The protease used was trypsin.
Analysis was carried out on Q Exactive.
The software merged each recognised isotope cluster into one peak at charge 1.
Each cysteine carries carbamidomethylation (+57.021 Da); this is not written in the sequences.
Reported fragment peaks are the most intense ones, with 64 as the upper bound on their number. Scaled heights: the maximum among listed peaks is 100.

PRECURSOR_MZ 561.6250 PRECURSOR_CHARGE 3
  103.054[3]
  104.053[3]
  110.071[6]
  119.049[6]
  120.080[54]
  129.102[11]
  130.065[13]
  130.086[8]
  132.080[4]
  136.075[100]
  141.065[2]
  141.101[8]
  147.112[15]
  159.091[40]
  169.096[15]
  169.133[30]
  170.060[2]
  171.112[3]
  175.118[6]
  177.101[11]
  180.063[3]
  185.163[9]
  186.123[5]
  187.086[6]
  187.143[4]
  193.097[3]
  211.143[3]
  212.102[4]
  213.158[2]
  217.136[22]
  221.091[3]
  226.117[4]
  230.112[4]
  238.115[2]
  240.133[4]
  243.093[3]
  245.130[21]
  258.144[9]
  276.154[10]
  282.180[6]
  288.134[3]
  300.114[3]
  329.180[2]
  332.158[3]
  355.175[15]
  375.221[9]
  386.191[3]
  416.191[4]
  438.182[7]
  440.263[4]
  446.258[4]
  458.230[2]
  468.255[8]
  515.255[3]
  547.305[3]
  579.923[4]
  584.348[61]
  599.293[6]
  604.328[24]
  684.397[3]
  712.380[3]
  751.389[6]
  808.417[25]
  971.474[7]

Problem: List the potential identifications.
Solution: LMLPAWYGFGTAVEK (0.99)

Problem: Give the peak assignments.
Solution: 147.11 -> y1 +K, 276.15 -> y2 +E, 375.22 -> y3 +V, 446.26 -> y4 +A, 547.31 -> y5 +T, 604.33 -> y6 +G, 751.39 -> y7 +F, 808.42 -> y8 +G, 971.47 -> y9 +Y, 245.13 -> b2 +LM, 712.38 -> b6, 129.10 -> y1-H2O, 130.09 -> y1-NH3, 258.14 -> y2-H2O, 130.07 -> y2-NH3++, 217.14 -> a2, 141.10 -> internal-PA-CO, 169.10 -> internal-PA, 171.11 -> internal-AV, 193.10 -> internal-YG-CO, 211.14 -> internal-LP, 212.10 -> internal-GTA-H2O, 221.09 -> internal-YG, 230.11 -> internal-GTA, 282.18 -> internal-LPA, 329.18 -> internal-GTAV, 355.18 -> internal-PAW, 468.26 -> internal-LPAW, 104.05 -> imm. M, 120.08 -> imm. F, 136.08 -> imm. Y, 159.09 -> imm. W